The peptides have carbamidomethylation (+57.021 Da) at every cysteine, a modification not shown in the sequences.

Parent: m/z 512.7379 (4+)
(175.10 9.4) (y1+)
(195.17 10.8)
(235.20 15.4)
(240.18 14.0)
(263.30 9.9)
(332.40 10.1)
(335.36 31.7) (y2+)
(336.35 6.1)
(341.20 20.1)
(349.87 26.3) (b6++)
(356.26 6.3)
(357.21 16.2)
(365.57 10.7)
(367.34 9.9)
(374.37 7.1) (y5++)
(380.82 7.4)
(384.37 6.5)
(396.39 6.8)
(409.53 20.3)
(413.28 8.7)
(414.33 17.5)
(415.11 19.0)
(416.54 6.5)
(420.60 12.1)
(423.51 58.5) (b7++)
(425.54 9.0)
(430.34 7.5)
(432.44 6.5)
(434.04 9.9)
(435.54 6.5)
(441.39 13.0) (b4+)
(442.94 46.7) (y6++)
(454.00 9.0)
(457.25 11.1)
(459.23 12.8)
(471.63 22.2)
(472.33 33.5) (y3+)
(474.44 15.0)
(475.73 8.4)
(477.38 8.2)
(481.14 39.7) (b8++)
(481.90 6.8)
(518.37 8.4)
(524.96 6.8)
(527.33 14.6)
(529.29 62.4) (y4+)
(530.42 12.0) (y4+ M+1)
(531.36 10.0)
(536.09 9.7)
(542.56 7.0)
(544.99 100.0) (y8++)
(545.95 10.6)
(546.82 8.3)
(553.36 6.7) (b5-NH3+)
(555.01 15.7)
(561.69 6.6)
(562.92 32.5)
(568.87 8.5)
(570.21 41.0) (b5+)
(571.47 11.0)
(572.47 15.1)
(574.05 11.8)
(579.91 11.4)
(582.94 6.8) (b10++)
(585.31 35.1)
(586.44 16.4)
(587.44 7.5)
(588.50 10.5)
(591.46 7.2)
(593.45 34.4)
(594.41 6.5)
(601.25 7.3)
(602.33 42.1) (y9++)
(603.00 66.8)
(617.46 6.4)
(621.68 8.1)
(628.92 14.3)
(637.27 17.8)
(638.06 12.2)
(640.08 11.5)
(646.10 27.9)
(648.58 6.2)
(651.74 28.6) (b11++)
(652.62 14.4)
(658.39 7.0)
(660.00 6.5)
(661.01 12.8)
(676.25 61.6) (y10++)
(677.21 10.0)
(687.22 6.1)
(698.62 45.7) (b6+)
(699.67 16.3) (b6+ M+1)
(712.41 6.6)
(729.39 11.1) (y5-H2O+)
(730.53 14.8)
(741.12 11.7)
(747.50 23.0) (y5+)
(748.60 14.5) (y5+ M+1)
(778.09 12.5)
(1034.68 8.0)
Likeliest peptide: LGRNEKFDFGHW[+31.9898]GHCR
How sure: probable
Modifications: dioxidation on W12; Formula: C89H126N30O25S; Calculated monoisotopic mass: 2046.9231 Da; Precursor mass error: -0.3 ppm; Intensity explained: 43%; Bonds covered: 11 of 15; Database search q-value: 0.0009; Precursor neutral mass: 2046.922 Da

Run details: The sample was obtained from Sus scrofa domesticus. The peptides result from digestion with trypsin. Recorded with CID fragmentation (instrument: LTQ Orbitrap Velos). The fragment scans are low resolution (about ±0.5 m/z).